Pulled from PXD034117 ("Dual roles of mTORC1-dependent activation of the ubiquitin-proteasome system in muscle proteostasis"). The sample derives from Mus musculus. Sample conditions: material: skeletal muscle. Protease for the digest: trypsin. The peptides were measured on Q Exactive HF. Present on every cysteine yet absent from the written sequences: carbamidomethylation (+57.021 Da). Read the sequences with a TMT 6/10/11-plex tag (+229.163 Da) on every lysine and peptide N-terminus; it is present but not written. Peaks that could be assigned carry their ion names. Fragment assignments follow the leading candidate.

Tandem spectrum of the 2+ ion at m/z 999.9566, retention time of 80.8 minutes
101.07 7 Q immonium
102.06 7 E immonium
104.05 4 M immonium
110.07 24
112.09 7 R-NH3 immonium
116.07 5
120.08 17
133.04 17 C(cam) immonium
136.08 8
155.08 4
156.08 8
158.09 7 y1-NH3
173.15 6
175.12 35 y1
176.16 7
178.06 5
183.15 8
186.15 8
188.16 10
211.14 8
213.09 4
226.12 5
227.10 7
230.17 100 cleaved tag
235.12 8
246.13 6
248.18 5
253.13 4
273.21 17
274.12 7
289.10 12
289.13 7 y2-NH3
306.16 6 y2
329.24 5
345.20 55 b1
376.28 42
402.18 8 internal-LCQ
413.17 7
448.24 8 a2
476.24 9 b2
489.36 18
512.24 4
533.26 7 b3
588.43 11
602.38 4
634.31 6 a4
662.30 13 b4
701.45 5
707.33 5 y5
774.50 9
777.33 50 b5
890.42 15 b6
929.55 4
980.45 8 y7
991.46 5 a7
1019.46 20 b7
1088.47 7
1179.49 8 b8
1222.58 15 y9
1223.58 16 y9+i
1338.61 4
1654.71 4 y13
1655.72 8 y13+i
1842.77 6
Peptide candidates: {"DMGEDLECLCQIMR": "secure"}
Modified residues: only the fixed ones
Chemical formula: C77[13C]4H136N21[15N]O28S4
Theoretical neutral mass: 1997.8882 Da
Matched intensity: 59%
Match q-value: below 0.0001
From protein: Eukaryotic translation initiation factor 4 gamma 2 (Eif4g2, Q62448)
Location: 246-259
Residues the ladder does not order: C10-I12